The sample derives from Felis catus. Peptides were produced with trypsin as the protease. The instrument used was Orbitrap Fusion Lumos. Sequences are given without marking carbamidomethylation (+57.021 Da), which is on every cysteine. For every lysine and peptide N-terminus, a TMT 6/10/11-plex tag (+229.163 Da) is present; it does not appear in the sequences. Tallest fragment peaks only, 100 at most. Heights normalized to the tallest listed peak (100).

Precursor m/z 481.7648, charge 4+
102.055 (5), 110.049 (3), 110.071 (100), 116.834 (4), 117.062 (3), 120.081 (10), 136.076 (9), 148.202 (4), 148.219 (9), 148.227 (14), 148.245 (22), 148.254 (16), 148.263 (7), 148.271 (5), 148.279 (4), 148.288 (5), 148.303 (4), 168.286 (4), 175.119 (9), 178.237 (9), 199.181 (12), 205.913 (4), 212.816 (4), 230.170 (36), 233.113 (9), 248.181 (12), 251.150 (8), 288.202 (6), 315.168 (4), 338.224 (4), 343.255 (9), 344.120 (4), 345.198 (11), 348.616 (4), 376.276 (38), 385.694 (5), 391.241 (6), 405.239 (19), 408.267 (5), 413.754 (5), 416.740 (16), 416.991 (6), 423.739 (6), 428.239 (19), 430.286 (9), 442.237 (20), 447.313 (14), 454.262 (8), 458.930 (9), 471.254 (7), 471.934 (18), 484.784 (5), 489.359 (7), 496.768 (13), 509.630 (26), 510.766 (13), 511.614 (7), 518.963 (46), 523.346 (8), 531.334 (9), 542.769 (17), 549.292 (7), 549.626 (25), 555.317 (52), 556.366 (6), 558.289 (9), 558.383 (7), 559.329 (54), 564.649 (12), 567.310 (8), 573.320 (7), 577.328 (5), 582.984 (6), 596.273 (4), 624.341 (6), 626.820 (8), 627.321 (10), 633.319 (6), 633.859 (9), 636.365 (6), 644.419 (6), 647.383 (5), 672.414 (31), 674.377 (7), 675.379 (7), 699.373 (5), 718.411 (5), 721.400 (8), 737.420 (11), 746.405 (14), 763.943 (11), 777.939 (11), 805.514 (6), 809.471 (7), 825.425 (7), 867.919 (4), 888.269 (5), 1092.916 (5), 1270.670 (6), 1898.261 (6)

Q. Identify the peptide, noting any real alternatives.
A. LSELHCDKLHVD, probability 99%

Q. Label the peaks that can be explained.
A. y2+ (233.113), y7++ (558.289), y8++ (626.820), b1+ (343.255), b2+ (430.286), b3+ (559.329), b4+ (672.414), b5+ (809.471), b5++ (405.239), b7++ (542.769), b8++ (721.400), b9++ (777.939), b9+++ (518.963), b10+++ (564.649), a3+ (531.334), a4+ (644.419), CDK internal (633.319), CDKL internal (746.405), imm. E (102.055), imm. H (110.071), tag ion (230.170), y8++ 13C (627.321)